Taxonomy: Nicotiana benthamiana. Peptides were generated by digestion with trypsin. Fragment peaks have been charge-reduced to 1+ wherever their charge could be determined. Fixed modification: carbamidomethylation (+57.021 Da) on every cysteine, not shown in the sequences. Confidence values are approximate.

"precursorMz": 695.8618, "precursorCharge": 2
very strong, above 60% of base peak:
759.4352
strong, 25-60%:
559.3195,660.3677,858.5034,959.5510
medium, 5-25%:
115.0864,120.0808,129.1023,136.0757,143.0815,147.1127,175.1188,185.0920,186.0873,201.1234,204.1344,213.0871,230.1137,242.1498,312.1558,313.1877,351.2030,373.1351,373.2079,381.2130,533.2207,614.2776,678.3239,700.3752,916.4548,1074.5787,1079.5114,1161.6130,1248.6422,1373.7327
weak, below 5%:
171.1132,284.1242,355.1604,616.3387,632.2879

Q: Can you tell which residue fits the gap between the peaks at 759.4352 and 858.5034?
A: The difference is 99.0682, which corresponds to valine (V), residue mass 99.0684.

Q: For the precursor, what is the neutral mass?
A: Take the m/z, subtract 1.00728, multiply what remains by 2, and you get 1389.709 Da.

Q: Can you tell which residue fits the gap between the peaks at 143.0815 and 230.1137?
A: Spacing 87.0322 -> serine (S), residue mass 87.0320.

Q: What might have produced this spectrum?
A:
1) AASSDTVVTPSSLR (near certain, 99%)

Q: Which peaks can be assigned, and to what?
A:
m/z 175.1188: y1+ +R
m/z 559.3195: y5+
m/z 660.3677: y6+ +T
m/z 759.4352: y7+ +V
m/z 858.5034: y8+ +V
m/z 959.5510: y9+ +T
m/z 1074.5787: y10+ +D
m/z 1161.6130: y11+ +S
m/z 1248.6422: y12+ +S
m/z 143.0815: b2+ +AA
m/z 230.1137: b3+ +S
m/z 533.2207: b6+ +SDT
m/z 632.2879: b7+ +V
m/z 614.2776: b7-H2O+
m/z 115.0864: a2+
m/z 185.0920: internal-PS
m/z 201.1234: internal-TV

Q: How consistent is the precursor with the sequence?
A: The calculated m/z equals 695.8623; accordingly, the error equals -0.7 ppm.